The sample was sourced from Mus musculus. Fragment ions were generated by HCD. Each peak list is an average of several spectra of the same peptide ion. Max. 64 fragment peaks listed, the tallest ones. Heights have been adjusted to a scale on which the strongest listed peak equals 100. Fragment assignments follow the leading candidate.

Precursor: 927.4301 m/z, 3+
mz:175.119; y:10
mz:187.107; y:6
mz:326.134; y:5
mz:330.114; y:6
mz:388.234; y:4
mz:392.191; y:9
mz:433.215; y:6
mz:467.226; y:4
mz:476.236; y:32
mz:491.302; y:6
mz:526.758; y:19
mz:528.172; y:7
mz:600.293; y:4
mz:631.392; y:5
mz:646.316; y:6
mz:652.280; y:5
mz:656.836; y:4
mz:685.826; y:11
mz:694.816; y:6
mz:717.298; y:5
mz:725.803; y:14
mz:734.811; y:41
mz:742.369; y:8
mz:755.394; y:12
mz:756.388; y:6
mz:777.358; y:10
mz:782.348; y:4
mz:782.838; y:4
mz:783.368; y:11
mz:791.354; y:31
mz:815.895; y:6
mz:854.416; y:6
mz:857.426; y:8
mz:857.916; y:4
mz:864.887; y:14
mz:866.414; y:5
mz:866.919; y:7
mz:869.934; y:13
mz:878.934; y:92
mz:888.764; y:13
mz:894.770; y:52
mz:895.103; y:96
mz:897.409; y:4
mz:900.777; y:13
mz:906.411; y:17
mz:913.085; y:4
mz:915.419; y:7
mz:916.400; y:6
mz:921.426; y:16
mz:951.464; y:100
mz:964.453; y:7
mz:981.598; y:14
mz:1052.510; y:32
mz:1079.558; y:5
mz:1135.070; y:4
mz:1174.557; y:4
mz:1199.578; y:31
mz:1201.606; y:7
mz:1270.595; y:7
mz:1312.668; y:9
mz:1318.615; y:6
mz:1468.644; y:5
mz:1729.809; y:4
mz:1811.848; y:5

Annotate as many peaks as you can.
- y1, 175.119
- y3, 388.234
- y5, 646.316
- y6, 783.368
- y6++, 392.191
- y7, 854.416
- y8, 951.464
- y8++, 476.236
- y9, 1052.510
- y9++, 526.758
- y10, 1199.578
- y10++, 600.293
- y11, 1312.668
- y11++, 656.836
- y15, 1729.809
- y17++, 964.453
- b3, 433.215
- b12++, 734.811
- b13++, 791.354
- b14++, 864.887
- b15++, 915.419
- y8-H2O++, 467.226
- b6-H3PO4, 755.394
- b12-H3PO4++, 685.826
- b12-H2O++, 725.803
- b13-H3PO4++, 742.369
- b13-H2O++, 782.348
- b13-NH3++, 782.838
- b14-H3PO4++, 815.895
- b15-H3PO4++, 866.414
- b15-H2O++, 906.411
- prec-H3PO4+++, 894.770
- prec-H2O+++, 921.426
- b6-H3PO4 isotope, 756.388
- b15-H3PO4++ isotope, 866.919
- prec-H3PO4+++ isotope, 895.103

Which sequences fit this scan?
{"(itraq4)-NSSPRS(ph)PTNSSEIFTPAHEENVR": "85%"}

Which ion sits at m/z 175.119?
m/z 175.119, ion y1, the last residue (R), charge 1+.